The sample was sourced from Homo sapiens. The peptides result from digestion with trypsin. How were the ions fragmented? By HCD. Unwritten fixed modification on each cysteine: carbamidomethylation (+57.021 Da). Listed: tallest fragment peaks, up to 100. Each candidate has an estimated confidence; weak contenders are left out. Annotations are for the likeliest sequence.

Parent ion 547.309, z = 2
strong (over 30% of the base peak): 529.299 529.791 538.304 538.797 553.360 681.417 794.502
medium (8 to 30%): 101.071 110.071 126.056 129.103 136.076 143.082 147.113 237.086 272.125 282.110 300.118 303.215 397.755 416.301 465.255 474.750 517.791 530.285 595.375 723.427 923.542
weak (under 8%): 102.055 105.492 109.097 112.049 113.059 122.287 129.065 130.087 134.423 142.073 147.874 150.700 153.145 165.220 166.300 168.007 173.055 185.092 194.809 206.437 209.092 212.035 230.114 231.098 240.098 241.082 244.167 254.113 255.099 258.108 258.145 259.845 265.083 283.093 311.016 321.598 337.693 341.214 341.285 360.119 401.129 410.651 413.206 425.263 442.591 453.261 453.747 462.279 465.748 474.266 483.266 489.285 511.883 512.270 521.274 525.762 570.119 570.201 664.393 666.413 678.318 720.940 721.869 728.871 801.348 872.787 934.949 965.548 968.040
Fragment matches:
147.11 → y1
303.22 → y2
416.30 → y3
553.36 → y4
681.42 → y5
341.21 → y5^2
794.50 → y6
397.76 → y6^2
923.54 → y7
462.28 → y7^2
300.12 → b2
413.21 → b3
678.32 → b5
474.27 → b7^2
129.10 → y1-H2O
130.09 → y1-NH3
664.39 → y5-NH3
282.11 → b2-H2O
283.09 → b2-NH3
465.26 → b7-H2O^2
465.75 → b7-NH3^2
143.08 → a1
272.13 → a2
538.30 → parent-H2O^2
538.80 → parent-NH3^2
101.07 → Imm-Q
102.06 → Imm-E
110.07 → Imm-H
Candidates:
1. (+42.01)-QEIQHLRK: 99%
Mods: acetylation on the N-terminus | Elemental formula: C47H80N16O14 | Protein's organism: Homo sapiens | Observed mass: 1092.603 Da